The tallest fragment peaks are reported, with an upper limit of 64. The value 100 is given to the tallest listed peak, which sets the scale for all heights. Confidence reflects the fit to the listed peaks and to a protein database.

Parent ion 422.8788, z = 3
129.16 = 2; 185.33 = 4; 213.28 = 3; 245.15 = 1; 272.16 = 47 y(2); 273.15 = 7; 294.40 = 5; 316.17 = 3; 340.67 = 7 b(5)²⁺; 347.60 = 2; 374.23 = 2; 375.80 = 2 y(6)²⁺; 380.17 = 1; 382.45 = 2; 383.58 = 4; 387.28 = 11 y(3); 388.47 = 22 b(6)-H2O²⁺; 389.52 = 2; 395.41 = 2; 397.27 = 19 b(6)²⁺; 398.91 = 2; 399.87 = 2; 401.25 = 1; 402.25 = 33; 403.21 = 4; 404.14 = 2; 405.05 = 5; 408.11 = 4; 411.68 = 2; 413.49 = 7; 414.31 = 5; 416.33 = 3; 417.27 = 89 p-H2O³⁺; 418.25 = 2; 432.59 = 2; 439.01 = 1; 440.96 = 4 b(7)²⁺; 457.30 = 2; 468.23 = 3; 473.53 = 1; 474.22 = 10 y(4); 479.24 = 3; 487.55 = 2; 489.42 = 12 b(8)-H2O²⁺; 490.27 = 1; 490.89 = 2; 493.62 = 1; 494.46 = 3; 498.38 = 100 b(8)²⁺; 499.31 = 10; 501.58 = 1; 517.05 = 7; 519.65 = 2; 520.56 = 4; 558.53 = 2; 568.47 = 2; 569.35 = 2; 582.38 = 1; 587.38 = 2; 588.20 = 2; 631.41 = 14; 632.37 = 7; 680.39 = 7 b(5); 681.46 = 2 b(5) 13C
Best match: HHEIYLSDPR
ID confidence: 0.99
Modified residues: none; Elemental formula: C56H83N17O17; Theoretical neutral mass: 1265.6153 Da; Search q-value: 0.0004; Observed mass: 1265.615 Da

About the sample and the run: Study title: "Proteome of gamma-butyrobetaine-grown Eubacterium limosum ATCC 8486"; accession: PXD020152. The sample comes from Eubacterium limosum. Sample conditions: strain: ATCC 8486; genome: CP019962.1; material: cells; treatment: gamma-butyrobetaine as growth substrate; dose: 50 mM; medium: defined anaerobic low salt medium. The proteins had been digested by trypsin. For these measurements the instrument was Orbitrap Fusion. Fragment m/z values are accurate only to about 0.5.